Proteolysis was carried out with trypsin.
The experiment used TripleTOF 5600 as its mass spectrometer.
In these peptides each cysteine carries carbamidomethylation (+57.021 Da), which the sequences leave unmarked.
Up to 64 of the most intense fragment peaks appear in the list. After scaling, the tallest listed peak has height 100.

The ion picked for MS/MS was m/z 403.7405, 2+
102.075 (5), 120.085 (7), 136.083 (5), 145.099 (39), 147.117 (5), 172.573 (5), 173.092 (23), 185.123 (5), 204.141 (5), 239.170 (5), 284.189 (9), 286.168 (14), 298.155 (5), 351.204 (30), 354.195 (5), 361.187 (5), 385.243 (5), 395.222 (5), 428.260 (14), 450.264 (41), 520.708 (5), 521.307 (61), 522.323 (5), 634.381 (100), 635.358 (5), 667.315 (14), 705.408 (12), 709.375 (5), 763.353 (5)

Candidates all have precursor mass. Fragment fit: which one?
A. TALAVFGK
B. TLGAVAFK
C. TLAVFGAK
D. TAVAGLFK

(A)

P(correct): 95%
Ions assigned: 351.20 = y3, 450.26 = y4, 521.31 = y5, 634.38 = y6, 173.09 = b2, 145.10 = a2, 395.22 = precursor-17^2